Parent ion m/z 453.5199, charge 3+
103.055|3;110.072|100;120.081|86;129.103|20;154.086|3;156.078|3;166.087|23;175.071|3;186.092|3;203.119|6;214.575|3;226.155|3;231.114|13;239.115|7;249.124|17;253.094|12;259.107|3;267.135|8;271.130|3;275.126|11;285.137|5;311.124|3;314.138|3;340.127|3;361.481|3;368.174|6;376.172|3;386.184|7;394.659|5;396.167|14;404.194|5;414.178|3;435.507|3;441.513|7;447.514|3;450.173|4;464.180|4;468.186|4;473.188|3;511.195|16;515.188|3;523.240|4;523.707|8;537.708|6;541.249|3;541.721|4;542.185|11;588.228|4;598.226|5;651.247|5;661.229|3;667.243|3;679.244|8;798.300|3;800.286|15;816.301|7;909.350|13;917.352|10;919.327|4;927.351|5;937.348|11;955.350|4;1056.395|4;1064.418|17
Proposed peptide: EFHDSSDHHTF - confident, 99%
Mods: none | Theoretical neutral mass: 1357.5323 Da | Precursor mass error: +4.1 ppm | Backbone bonds with an ion: 6 of 10
Ions assigned: 166.087 y1 | 267.135 y2 | 404.194 y3 | 541.249 y4 | 271.130 y4^2+ | 473.188 y8^2+ | 541.721 y9^2+ | 361.481 y9^3+ | 414.178 b3 | 955.350 b8 | 523.240 y4-H2O | 464.180 y8-H2O^2+ | 1064.418 y9-H2O | 259.107 b2-H2O | 396.167 b3-H2O | 511.195 b4-H2O | 598.226 b5-H2O | 800.286 b7-H2O | 937.348 b8-H2O | 537.708 b9-H2O^2+ | 588.228 b10-H2O^2+ | 249.124 a2 | 386.184 a3 | 447.514 p-H2O^3+ | 175.071 int(SS) | 239.115 int(HT) | 253.094 int(HD) | 275.126 int(HH) | 285.137 int(FH) | 340.127 int(HDS) | 376.172 int(HHT) | 110.072 immonium H | 120.081 immonium F

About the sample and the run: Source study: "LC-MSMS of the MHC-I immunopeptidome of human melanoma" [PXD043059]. organism=Homo sapiens. Sample details: extract: MHC class I immunoprecipitated peptides. Keep in mind that nobody digested this sample with a protease before measuring it. Mass spectrometer: orbitrap.